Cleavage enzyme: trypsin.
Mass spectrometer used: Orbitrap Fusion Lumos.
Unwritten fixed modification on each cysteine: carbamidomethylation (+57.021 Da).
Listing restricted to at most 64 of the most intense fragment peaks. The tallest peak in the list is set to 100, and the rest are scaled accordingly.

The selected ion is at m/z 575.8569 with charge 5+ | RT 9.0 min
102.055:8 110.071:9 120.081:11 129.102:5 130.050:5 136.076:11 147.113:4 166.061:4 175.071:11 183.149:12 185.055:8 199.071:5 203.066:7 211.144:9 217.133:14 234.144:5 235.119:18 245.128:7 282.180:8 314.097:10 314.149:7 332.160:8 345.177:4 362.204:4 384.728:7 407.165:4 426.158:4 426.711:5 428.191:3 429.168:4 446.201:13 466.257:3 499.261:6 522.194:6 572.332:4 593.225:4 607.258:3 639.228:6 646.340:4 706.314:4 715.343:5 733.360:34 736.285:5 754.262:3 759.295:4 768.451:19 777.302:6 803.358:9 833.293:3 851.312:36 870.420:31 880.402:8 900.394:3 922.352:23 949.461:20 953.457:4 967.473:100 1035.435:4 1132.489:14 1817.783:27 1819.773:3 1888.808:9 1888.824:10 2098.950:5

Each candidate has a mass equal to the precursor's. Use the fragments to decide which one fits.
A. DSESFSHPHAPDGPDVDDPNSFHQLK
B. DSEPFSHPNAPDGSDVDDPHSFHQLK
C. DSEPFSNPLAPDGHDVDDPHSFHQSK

C: DSEPFSNPLAPDGHDVDDPHSFHQSK. Per candidate, the matched b and y ions number 2 for A, 4 for B and 17 for C.

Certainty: 0.99
Assignments: 147.113: y1, 234.144: y2, 362.204: y3, 499.261: y4, 646.340: y5, 733.360: y6, 245.128: y6+++, 870.420: y7, 967.473: y8, 706.314: y12++, 803.358: y14++, 1817.783: y16, 1888.824: y17, 2098.950: y19, 203.066: b2, 429.168: b4, 777.302: b7, 129.102: y1-H2O, 345.177: y3-NH3, 715.343: y6-H2O, 426.711: y7-H2O++, 949.461: y8-H2O, 900.394: y16-H2O++, 185.055: b2-H2O, 314.097: b3-H2O, 759.295: b7-H2O, 175.071: a2, 183.149: internal PL-CO, 211.144: internal PL, 235.119: internal PH, 282.180: internal PLA, 314.149: internal PFS-H2O, 332.160: internal PFS, 407.165: internal PDGH, 446.201: internal PFSN, 522.194: internal PDGHD, 102.055: Imm-E, 110.071: Imm-H, 120.081: Imm-F